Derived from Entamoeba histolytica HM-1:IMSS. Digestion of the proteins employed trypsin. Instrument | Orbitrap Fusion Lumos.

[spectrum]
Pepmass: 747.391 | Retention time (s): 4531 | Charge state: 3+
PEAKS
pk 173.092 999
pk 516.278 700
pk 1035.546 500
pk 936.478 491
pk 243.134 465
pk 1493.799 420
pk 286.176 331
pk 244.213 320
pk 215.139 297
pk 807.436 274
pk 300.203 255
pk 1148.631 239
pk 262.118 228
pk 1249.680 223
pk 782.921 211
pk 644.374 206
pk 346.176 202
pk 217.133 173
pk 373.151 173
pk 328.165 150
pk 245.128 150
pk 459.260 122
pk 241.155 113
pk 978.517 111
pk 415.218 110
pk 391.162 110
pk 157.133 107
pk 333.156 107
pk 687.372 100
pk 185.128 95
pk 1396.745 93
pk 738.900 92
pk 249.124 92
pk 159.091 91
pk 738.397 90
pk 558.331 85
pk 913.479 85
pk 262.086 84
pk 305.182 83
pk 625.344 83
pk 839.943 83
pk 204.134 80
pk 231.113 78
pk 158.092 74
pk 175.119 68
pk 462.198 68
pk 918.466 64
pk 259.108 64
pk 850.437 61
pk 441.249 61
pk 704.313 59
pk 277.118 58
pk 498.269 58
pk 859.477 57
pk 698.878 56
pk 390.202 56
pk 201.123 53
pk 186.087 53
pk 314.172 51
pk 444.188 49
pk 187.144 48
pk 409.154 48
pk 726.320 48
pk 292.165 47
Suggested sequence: TALEFNAPFTLVEYKPNTGK
Conf.: confident
Mods: none | Formula: C104H158N24O31 | Calculated mass: 2239.1525 Da | Share of listed intensity explained: 86% | Cleavages seen: 16 of 19 | Protein's organism: Entamoeba histolytica | Measured neutral mass: 2239.151 Da | Residues the ladder does not order: T1-A2, P16-N17, G19-K20
Identified fragments:
157.133 internal AL-CO
158.092 internal NA-CO
173.092 b2
185.128 internal AL
186.087 internal NA
187.144 internal TL-CO
204.134 y2
215.139 internal TL
217.133 internal PF-CO
231.113 internal FT-H2O
243.134 internal LE
245.128 internal PF
249.124 internal FT
259.108 internal EF-H2O
262.118 internal FN
277.118 internal EF
286.176 b3
292.165 internal YK
305.182 y3
314.172 internal ALE
328.165 internal PFT-H2O
333.156 internal FNA
346.176 internal PFT
373.151 internal EFN-H2O
390.202 internal LEF
391.162 internal EFN
415.218 b4
441.249 internal KPNT
459.260 internal PFTL
462.198 internal EFNA
498.269 y5-H2O
516.278 y5
558.331 internal PFTLV
625.344 y11 2+
644.374 y6
687.372 internal PFTLVE
698.878 y12 2+
738.397 y13-H2O 2+
738.900 y13-H2O 2+ isotope
782.921 y14 2+
807.436 y7
839.943 y15 2+
913.479 y16 2+
918.466 y8-H2O
936.478 y8
1035.546 y9
1148.631 y10
1249.680 y11
1396.745 y12
1493.799 y13